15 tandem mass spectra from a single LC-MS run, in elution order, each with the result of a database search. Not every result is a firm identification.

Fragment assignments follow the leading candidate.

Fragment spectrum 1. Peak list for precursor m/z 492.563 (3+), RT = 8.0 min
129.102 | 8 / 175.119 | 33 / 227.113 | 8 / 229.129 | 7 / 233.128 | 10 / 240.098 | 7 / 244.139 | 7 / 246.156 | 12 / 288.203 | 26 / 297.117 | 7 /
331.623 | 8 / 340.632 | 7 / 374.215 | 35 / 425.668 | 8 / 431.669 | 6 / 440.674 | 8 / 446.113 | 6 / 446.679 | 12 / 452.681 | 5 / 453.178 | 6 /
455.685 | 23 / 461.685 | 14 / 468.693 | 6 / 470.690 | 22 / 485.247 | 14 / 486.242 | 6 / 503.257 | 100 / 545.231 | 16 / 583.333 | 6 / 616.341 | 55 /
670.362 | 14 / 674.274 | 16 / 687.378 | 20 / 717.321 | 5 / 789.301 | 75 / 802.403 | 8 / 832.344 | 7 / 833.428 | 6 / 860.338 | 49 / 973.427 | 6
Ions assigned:
mz,ion
175.119,y1 +R
246.156,y2 +A
374.215,y3 +Q
503.257,y4 +E
616.341,y5 +L
687.378,y6 +A
802.403,y7 +D
244.139,b2 +SR
545.231,b4 +ED[Carbamidomethyl]
674.274,b5 +E
789.301,b6 +D
860.338,b7 +A
973.427,b8 +L
229.129,y2-NH3
485.247,y4-H2O
227.113,b2-NH3
832.344,a7
Leading candidate: SRED[Carbamidomethyl]EDALEQAR [very weak, 35%] / SRE[Carbamidomethyl]DEDALEQAR [very weak, 30%] / [Carbamidomethyl]-SREDEDALEQAR [very weak, 5%]

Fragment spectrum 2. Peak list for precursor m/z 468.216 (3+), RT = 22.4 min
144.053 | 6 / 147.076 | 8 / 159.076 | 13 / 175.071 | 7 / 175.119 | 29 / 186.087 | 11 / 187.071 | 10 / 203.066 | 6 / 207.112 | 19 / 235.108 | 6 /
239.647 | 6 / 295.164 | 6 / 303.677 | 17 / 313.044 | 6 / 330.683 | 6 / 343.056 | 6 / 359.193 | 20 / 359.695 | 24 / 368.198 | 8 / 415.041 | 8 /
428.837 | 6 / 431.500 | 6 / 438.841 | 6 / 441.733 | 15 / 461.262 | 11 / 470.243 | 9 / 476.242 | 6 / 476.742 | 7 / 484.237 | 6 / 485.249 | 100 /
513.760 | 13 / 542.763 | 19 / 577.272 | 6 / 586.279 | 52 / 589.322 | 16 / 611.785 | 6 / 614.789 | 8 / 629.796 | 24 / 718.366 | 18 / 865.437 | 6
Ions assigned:
mz,ion
175.119,y1 +R
239.647,y3^2 +FR
303.677,y4^2 +Q
368.198,y5^2 +E
441.733,y6^2 +F
485.249,y7^2 +S
542.763,y8^2 +D
586.279,y9^2 +S
629.796,y10^2 +S
461.262,y3-NH3
589.322,y4-NH3
295.164,y4-NH3^2
718.366,y5-NH3
359.193,y5-H2O^2
865.437,y6-NH3
476.242,y7-H2O^2
577.272,y9-H2O^2
147.076,internal SS-CO
175.071,internal SS
203.066,internal SD
207.112,internal SF-CO
235.108,internal SF
Leading candidate: [Carbamidomethyl]-SSSDSFEQFRR [moderate, 75%]

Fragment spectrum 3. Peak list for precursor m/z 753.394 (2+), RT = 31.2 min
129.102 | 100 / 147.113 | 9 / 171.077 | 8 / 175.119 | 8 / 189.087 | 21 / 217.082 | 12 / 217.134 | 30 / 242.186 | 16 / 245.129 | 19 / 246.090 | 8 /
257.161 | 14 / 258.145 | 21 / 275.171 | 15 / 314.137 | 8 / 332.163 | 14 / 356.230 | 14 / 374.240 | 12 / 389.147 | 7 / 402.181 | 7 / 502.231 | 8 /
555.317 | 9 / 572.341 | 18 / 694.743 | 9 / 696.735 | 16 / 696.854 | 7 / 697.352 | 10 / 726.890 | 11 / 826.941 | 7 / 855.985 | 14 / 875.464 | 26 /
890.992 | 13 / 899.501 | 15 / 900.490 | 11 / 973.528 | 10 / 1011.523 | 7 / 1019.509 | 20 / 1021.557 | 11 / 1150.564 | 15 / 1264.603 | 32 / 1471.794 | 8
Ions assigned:
mz,ion
147.113,y1 +K
275.171,y2 +Q
374.240,y3 +V
1150.564,y10
1264.603,y11 +N
696.854,y12^2 +K
242.186,b2 +IK
356.230,b3 +N
129.102,y1-H2O
257.161,y2-H2O
258.145,y2-NH3
697.352,y12^2 iso1
Leading candidate: IKNM[Oxidation]GS[Formyl]WASLVQK [weak, 40%] / IKNM[Oxidation]GSWAS[Formyl]LVQK [weak, 40%] / IKNMGS[Formyl]W[Oxidation]ASLVQK [very weak, 10%]

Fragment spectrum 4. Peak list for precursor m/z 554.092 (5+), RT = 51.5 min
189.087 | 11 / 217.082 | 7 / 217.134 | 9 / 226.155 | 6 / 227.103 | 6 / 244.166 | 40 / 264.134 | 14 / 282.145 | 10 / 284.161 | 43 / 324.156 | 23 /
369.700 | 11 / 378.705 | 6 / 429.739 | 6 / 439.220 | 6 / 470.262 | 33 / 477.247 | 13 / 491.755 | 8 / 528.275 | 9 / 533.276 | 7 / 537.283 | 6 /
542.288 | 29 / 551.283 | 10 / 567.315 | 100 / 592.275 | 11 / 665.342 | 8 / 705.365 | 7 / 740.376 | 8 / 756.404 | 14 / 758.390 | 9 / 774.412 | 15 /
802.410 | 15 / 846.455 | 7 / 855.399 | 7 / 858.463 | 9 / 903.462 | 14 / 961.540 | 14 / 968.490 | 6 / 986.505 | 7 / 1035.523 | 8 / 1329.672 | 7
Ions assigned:
mz,ion
244.166,y2 +PK
470.262,y4 +PE
567.315,y5 +P
284.161,y5^2
961.540,y9
774.412,b7
551.283,b10^2 +PT[Formyl]T
1329.672,b12 +ID
665.342,b12^2
903.462,b16^2
226.155,y2-H2O
537.283,y10-NH3^2
756.404,b7-H2O
378.705,b7-H2O^2
491.755,b9-H2O^2
1035.523,b19-NH3^2
189.087,internal DT-CO
217.082,internal DT
227.103,internal PT[Formyl]
264.134,internal PPS-H2O
282.145,internal PPS
324.156,internal EPP
477.247,internal PIHE
Leading candidate: RKADTTTPT[Formyl]TIDPIHEPPSLPPEPK [very weak, 20%] / RKADTTTPTT[Formyl]IDPIHEPPSLPPEPK [very weak, 20%]

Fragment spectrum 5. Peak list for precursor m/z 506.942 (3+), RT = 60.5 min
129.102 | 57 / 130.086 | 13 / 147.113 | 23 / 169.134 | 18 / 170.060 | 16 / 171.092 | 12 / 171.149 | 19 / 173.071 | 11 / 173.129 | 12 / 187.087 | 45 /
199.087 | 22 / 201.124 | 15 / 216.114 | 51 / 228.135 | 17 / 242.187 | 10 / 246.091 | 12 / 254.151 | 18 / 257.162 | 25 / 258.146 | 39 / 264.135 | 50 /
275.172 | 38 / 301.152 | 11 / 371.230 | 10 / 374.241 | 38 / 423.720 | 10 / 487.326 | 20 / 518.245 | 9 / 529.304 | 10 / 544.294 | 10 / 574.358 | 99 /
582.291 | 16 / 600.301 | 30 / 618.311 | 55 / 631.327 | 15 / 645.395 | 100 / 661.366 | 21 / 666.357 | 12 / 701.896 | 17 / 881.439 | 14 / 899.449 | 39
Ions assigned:
mz,ion
147.113,y1 +K
275.172,y2 +Q
374.241,y3 +V
487.326,y4 +L
574.358,y5 +S
645.395,y6 +A
242.187,b2 +IK
544.294,b4 +NM[Carbamidomethyl]
129.102,y1-H2O
130.086,y1-NH3
257.162,y2-H2O
258.146,y2-NH3
264.135,b4-NH3^2
173.129,internal SL-CO
201.124,internal SL
228.135,internal VQ
246.091,internal M[Carbamidomethyl]G
371.230,internal ASLV
Leading candidate: IKNM[Carbamidomethyl]GSWASLVQK [weak, 40%] / [Carbamidomethyl]-IKNMGSWASLVQK [very weak, 10%] / IK[Carbamidomethyl]NMGSWASLVQK [very weak, 10%]

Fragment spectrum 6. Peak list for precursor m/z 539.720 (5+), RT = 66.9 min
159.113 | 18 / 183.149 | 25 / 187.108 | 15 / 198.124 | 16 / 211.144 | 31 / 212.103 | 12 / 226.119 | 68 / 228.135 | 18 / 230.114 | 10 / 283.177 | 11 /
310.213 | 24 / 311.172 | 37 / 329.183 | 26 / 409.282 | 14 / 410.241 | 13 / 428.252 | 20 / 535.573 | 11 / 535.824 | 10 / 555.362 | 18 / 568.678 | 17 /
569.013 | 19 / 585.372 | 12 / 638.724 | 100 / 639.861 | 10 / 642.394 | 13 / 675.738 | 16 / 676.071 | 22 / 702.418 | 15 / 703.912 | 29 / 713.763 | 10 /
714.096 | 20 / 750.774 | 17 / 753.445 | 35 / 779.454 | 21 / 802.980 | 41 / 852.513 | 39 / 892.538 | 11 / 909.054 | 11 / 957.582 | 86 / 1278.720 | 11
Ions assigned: -
Leading candidate: none found

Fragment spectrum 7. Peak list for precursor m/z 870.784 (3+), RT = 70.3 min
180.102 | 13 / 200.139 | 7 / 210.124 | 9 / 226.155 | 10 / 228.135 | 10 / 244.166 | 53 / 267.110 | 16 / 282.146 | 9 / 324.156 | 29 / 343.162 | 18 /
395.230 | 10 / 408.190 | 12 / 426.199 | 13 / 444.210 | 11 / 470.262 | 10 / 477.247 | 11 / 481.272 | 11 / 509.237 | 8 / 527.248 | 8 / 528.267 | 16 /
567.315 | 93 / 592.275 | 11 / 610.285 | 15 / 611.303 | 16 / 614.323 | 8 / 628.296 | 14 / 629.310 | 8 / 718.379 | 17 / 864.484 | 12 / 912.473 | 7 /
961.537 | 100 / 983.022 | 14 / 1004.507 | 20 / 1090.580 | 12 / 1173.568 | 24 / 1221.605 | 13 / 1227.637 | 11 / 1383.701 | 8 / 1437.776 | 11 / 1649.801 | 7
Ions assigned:
mz,ion
244.166,y2 +PK
470.262,y4 +PE
567.315,y5 +P
864.484,y8 +PSL
961.537,y9 +P
481.272,y9^2
1090.580,y10 +E
1227.637,y11 +H
614.323,y11^2
1437.776,y13 +PI
983.022,y18^2
228.135,b2 +[Formyl]-KA
343.162,b3 +D
444.210,b4 +T
1173.568,b11
1383.701,b13 +PI
1649.801,b15 +HE
226.155,y2-H2O
210.124,b2-H2O
426.199,b4-H2O
527.248,b5-H2O
628.296,b6-H2O
200.139,a2
267.110,internal HE
282.146,internal PPS
324.156,internal EPP
395.230,internal PPSL
477.247,internal PIHE
528.267,internal PTTID
Leading candidate: [Formyl]-KADTTTPTTIDPIHEPPSLPPEPK [strong, 85%]

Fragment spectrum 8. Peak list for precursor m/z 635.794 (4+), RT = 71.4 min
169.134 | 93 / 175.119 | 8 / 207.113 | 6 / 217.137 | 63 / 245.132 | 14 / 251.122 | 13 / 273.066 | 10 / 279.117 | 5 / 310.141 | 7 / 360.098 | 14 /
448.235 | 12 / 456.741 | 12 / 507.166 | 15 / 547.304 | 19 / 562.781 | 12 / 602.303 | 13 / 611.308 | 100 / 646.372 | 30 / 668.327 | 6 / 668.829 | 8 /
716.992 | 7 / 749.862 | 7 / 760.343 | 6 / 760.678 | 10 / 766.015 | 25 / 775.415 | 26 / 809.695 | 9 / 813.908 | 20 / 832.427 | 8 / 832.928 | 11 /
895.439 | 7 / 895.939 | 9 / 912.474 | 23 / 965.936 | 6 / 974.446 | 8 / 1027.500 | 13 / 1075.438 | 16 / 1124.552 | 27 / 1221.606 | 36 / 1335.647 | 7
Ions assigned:
mz,ion
175.119,y1 +R
448.235,y4 +AMA
547.304,y5 +V
646.372,y6 +V
775.415,y7 +E
912.474,y8 +H
456.741,y8^2
1027.500,y9 +D
1124.552,y10 +P
562.781,y10^2
1221.606,y11 +P
611.308,y11^2
1335.647,y12 +N
668.327,y12^2
749.862,y13^2 +Y
813.908,y14^2 +K
895.439,y15^2 +Y
760.678,y19^3
809.695,y20^3 +M[Oxidation]
602.303,y11-H2O^2
310.141,internal PPD
507.166,internal S[Dehydrated]NC[Carbamidomethyl]Y
668.829,y12^2 iso1
895.939,y15^2 iso1
Leading candidate: LM[Oxidation]FS[Dehydrated]NC[Carbamidomethyl]YKYNPPDHEVVAMAR [strong, 85%]

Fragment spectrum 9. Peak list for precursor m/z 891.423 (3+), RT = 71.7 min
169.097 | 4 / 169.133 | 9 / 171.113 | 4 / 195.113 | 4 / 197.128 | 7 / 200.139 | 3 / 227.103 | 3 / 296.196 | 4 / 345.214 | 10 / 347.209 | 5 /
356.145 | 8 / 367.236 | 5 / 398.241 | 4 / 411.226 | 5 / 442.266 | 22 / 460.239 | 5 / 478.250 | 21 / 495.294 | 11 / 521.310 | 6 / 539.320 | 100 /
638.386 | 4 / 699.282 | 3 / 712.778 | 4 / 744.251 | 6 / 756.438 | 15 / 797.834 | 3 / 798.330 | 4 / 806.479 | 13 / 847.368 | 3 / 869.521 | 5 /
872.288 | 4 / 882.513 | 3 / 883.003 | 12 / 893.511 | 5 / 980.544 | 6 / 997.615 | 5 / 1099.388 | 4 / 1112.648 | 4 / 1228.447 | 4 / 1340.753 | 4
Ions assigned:
mz,ion
345.214,y3 +PTK
442.266,y4 +P
539.320,y5 +P
638.386,y6 +V
806.479,y8 +PA
893.511,y9 +S
980.544,y10 +S
347.209,b3 +FAK
478.250,b4 +M
521.310,y5-H2O
460.239,b4-H2O
169.097,internal PA
169.133,internal PV-CO
171.113,internal VA
195.113,internal PP
197.128,internal PV
200.139,internal AK
227.103,internal EP
296.196,internal PVV
356.145,internal EPE
367.236,internal PVVA
Leading candidate: FAKMPDEPEEPVVAVSSPAVPPPTK + an iron(III) ion in place of three protons (+52.911 Da) (site open) [weak, 40%]

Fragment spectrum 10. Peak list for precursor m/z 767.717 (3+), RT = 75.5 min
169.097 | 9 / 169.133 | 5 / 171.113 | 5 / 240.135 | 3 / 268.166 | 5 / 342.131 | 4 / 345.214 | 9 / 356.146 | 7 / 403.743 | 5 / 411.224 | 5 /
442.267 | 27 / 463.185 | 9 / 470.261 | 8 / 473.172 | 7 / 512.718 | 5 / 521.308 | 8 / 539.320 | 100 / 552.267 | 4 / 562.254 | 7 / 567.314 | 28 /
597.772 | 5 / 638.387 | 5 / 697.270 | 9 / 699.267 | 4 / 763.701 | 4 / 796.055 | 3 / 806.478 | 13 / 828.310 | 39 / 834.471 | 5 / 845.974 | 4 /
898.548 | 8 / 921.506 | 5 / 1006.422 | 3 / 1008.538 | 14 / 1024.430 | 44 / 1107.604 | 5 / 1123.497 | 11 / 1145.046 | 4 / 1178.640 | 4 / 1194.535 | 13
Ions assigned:
mz,ion
345.214,y3 +PTK
442.267,y4 +P
539.320,y5 +P
638.387,y6 +V
806.478,y8 +PA
403.743,y8^2
921.506,y9 +S[Formyl]
1008.538,y10 +S
1107.604,y11 +V
1178.640,y12 +A
473.172,b4
699.267,b6 +PE
828.310,b7 +E
1024.430,b9 +PV
1123.497,b10 +V
1194.535,b11 +A
521.308,y5-H2O
1006.422,b9-H2O
169.097,internal PA
171.113,internal VA
268.166,internal PAV
342.131,internal PDE
356.146,internal EPE
552.267,internal PEEPV
697.270,internal PDEPEE
Leading candidate: MPDEPEEPVVAVSS[Formyl]PAVPPPTK [strong, 85%]

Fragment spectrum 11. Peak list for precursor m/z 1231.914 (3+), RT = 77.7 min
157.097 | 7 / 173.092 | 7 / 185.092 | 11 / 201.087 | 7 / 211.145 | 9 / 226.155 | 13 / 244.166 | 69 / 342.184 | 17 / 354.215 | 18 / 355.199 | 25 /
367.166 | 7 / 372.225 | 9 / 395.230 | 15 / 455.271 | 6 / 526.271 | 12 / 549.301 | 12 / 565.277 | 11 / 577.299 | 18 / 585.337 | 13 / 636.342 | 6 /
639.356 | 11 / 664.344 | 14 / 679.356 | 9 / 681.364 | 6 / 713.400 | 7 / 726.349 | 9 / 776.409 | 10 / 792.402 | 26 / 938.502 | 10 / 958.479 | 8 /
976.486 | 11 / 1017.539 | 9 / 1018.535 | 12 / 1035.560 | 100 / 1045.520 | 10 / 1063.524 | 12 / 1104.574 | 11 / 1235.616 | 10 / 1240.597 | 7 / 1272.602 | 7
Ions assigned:
mz,ion
244.166,y2 +PK
372.225,y3 +Q
585.337,y5 +NV
713.400,y6 +Q
938.502,y8 +PQ
1035.560,y9 +P
201.087,b2 +EA
726.349,b7
976.486,b9 +IH
1063.524,b10 +S
226.155,y2-H2O
354.215,y3-H2O
355.199,y3-NH3
1018.535,y9-NH3
1104.574,y10-H3PO4
367.166,b4-H2O
577.299,b6-H2O
958.479,b9-H2O
1045.520,b10-H2O
173.092,a2
157.097,internal PS-CO
185.092,internal PS
211.145,internal PL
342.184,internal PLM
395.230,internal PSPL
455.271,internal PLMI
526.271,internal PSPLM
565.277,internal PPQQN
639.356,internal PSPLMI
664.344,internal PPQQNV
679.356,internal PLMIHS
Leading candidate: EAPSPLMIHSPQM[Oxidation]SQFQSLTHQS[Phospho]PPQQNVQPK [moderate, 80%]

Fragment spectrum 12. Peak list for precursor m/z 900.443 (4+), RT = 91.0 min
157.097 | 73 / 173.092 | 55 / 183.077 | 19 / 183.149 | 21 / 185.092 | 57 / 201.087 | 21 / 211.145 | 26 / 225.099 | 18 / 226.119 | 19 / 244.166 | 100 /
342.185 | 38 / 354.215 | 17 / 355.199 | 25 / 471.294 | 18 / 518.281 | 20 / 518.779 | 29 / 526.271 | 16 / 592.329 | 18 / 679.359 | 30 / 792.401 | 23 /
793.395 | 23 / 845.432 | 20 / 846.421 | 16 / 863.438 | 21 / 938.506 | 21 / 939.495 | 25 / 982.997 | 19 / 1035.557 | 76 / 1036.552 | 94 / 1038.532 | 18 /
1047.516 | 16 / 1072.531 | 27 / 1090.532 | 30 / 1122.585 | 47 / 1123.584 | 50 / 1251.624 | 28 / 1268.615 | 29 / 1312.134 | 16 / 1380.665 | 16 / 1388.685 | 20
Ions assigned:
mz,ion
244.166,y2 +PK
471.294,y4 +VQ
939.495,y8
1036.552,y9 +P
518.779,y9^2
1123.584,y10 +S
1251.624,y11 +Q
1388.685,y12 +H
845.432,y15^2 +SLT
982.997,y17^2 +FQ
1090.532,y19^2 +SQ
1268.615,y22^2 +PQM
1312.134,y23^2 +S
1380.665,y24^2 +H
201.087,b2 +EA
354.215,y3-H2O
355.199,y3-NH3
793.395,y14-NH3^2
183.077,b2-H2O
173.092,a2
157.097,internal PS-CO
183.149,internal PL-CO
185.092,internal PS
211.145,internal PL
225.099,internal HS
226.119,internal PQ
342.185,internal PLM
526.271,internal PSPLM
592.329,internal PLMIH
679.359,internal PLMIHS
Leading candidate: EAPSPLMIHSPQMSQFQSLTHQSPPQQN[Deamidated]VQPK [weak, 40%] / EAPSPLMIHSPQMSQFQSLTHQ[Deamidated]SPPQQNVQPK [very weak, 30%] / EAPSPLMIHSPQMSQFQSLTHQSPPQQ[Deamidated]NVQPK [very weak, 10%] / EAPSPLMIHSPQMSQFQSLTHQSPPQ[Deamidated]QNVQPK [very weak, 10%]

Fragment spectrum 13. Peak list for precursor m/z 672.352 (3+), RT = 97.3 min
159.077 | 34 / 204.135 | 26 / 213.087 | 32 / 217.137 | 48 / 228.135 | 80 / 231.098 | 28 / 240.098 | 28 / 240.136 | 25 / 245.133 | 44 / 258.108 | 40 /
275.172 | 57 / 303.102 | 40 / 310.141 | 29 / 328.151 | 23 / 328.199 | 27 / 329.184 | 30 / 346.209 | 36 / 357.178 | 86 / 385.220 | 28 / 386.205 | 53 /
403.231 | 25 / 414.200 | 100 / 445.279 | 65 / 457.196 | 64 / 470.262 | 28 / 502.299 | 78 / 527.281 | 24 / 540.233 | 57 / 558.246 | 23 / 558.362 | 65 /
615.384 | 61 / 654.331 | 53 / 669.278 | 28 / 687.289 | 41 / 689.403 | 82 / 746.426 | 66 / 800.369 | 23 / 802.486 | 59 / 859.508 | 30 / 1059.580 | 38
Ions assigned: -
Leading candidate: no reliable match

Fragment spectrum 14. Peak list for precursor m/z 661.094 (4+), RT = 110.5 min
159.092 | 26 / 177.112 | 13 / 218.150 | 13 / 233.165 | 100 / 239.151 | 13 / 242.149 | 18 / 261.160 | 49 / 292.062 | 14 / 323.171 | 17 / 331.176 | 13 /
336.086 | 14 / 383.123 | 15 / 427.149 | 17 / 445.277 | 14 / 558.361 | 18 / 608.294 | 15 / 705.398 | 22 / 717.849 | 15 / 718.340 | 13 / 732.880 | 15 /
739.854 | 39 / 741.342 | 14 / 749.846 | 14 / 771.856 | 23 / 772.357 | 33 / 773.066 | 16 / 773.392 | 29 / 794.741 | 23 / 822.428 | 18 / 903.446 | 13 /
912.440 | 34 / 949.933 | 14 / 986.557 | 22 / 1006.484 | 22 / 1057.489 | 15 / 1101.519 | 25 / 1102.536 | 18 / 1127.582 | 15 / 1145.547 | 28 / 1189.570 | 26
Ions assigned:
mz,ion
218.150,y2 +AK
445.277,y4 +VQ
558.361,y5 +I
705.398,y6 +M[Oxidation]
771.856,y13^2
949.933,y16^2 +NEL
1006.484,y17^2 +I
261.160,b2 +LF
912.440,b15^2
739.854,y13-CH4SO^2
233.165,a2
242.149,internal LQ
772.357,y13^2 iso1
Leading candidate: LFLQKINELPTEETEIM[Oxidation]IVQAK, carrying a calcium ion in place of two protons (+37.947 Da) at an undetermined site [strong, 90%]

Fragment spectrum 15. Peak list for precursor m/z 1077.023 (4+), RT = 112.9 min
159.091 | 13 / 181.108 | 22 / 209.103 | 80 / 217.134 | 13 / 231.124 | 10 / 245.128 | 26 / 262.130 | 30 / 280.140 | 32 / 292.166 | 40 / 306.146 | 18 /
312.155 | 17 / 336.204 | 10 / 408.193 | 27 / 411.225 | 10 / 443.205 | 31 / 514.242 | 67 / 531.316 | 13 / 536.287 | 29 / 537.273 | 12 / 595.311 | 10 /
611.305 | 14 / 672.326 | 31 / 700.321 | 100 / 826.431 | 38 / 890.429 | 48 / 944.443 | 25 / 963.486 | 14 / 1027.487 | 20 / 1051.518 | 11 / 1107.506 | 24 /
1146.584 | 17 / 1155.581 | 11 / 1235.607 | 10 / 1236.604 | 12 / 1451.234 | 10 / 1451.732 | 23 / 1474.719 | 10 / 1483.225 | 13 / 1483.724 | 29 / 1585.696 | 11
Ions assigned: -
Leading candidate: not identified

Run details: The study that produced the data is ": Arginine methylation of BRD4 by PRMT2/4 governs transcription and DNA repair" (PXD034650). The origin of the sample is Homo sapiens. Sample conditions: strain: HEK293T; material: Myc-BRD4 immunoprecipitate gel band; genotype: overexpression of Myc-BRD4. Enzyme: trypsin. The instrument was Orbitrap Fusion Lumos, and the fragmentation method was HCD.